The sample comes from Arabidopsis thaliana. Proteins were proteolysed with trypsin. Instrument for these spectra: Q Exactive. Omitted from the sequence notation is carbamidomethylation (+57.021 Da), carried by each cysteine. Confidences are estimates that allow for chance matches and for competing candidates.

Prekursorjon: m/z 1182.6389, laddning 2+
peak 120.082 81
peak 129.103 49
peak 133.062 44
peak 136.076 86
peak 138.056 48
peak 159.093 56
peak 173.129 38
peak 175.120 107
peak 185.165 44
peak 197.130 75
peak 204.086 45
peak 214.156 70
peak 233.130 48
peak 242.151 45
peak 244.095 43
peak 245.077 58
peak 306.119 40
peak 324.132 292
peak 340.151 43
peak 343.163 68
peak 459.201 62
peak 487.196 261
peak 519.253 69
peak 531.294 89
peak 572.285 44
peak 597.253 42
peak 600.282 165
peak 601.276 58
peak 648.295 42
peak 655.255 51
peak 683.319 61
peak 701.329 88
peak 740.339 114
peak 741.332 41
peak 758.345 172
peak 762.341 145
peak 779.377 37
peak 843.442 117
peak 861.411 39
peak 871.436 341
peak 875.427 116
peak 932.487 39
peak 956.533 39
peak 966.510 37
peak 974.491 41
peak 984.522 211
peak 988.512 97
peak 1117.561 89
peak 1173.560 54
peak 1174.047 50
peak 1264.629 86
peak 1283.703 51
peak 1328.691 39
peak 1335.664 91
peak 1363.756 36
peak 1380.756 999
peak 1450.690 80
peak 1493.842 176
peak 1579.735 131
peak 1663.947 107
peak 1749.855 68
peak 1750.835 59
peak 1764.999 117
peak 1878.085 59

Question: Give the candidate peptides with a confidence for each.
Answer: DAHYLTGLLPPVILSQDVQER - firm, 99%

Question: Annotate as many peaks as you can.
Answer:
| m/z | ion |
|---|---|
| 136.08 | immonium Y |
| 175.12 | y1 |
| 197.13 | PV internal |
| 244.10 | QD internal |
| 306.12 | b3-H2O |
| 324.13 | b3 |
| 343.16 | QDV internal |
| 459.20 | a4 |
| 487.20 | b4 |
| 531.29 | y4 |
| 572.29 | a5 |
| 600.28 | b5 |
| 683.32 | b6-H2O |
| 701.33 | b6 |
| 740.34 | b7-H2O |
| 758.35 | b7 |
| 843.44 | a8 |
| 861.41 | y7 |
| 871.44 | b8 |
| 966.51 | b9-H2O |
| 974.49 | y8 |
| 984.52 | b9 |
| 1283.70 | y11 |
| 1380.76 | y12 |
| 1493.84 | y13 |
| 1663.95 | y15 |
| 1765.00 | y16 |
| 1878.09 | y17 |